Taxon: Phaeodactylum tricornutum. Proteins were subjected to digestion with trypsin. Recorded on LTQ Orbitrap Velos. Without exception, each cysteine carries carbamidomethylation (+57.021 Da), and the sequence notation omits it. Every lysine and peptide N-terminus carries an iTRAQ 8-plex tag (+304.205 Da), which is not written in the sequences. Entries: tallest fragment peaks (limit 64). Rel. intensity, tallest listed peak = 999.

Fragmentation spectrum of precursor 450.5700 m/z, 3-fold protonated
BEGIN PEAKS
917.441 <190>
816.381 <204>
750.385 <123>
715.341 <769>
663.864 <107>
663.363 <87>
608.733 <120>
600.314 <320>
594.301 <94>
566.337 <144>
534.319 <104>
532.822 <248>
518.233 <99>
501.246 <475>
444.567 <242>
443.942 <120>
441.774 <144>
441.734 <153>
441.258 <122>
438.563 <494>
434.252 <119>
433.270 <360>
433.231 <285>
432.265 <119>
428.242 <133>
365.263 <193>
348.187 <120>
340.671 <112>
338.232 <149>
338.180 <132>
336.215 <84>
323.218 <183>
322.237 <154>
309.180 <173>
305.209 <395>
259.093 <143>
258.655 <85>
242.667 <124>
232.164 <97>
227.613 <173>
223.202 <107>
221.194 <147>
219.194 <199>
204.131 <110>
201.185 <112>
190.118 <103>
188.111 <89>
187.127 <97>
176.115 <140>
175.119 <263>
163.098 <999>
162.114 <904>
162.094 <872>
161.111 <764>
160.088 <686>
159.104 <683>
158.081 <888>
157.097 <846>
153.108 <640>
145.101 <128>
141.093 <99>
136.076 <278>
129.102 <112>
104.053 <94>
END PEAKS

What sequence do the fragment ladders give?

The neutral mass of the precursor (m/z 450.5700, 3+) is 1348.688 Da.

y series, reading in from the C-terminus, initial value water plus a proton (19.018):
y1 175.119: +156.101 = R
y2 338.180: +163.061 = Y
y3 501.246: +163.066 = Y
y4 600.314: +99.068 = V
y5 715.341: +115.027 = D
y6 816.381: +101.040 = T
y7 917.441: +101.060 = T
What remains between the final y ion and the whole peptide (MH+)? 432.25 = Q with the terminal +304.21

b ions, from the N-terminus, starting at a proton (1.007):
b1 433.270: +432.263 = Q with the terminal +304.21
b2 534.319: +101.049 = T
b4 750.385: +216.066 = a gap (could be D + T, or E + S, in either order)

Record: peptide QTTDVYYR, matched; mass 1348.693 Da, calculated.

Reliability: 99%
Peak assignments: y1 (175.119); y2 (338.180); y3 (501.246); y4 (600.314); y5 (715.341); y6 (816.381); y7 (917.441); b1 (433.270); b2 (534.319); b4 (750.385); precursor-18^3 (444.567); imm(Y) (136.076)